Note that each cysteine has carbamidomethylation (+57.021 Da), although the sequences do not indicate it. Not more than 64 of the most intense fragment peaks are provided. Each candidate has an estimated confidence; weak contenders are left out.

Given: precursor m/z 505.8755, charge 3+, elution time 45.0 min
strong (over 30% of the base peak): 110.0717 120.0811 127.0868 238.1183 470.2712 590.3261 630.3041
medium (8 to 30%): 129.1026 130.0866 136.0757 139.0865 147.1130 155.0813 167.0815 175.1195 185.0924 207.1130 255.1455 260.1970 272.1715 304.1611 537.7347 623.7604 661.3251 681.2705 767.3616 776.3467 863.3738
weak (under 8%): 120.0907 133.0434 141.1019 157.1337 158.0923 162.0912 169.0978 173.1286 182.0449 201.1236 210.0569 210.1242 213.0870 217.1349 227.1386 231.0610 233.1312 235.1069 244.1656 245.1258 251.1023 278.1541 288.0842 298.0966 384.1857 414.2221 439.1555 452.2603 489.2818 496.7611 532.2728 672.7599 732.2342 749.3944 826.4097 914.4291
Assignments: 110.0717 (imm H) | 120.0811 (imm F) | 127.0868 (a2) | 133.0434 (imm C(cam)) | 155.0813 (b2) | 158.0923 (y1-NH3) | 175.1195 (y1) | 185.0924 (PN(+0.98)-CO internal) | 213.0870 (PN(+0.98) internal) | 255.1455 (y2-NH3) | 272.1715 (y2) | 288.0842 (N(+0.98)GD internal) | 298.0966 (HC internal) | 384.1857 (y6++) | 452.2603 (y4-H2O) | 470.2712 (y4) | 537.7347 (y8++) | 623.7604 (y10++) | 630.3041 (y5) | 672.7599 (y11-NH3++) | 681.2705 (y11++) | 732.2342 (b7-NH3) | 767.3616 (y6) | 914.4291 (y7)
Candidate: GPN(+0.98)GDCFHCPTPR 0.99
PTMs: deamidation on N3
Calculated mass: 1514.6031 Da
Explained intensity: 52%
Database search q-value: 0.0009

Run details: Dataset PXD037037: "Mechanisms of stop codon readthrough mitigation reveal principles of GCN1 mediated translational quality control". The study covers Caenorhabditis elegans and Homo sapiens. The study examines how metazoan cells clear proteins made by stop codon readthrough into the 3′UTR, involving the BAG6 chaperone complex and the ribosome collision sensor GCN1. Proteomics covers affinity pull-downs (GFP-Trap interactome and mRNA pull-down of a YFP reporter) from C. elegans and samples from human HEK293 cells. The enzyme used for digestion was trypsin. MS2 spectra: HCD, acquired on Q Exactive HF.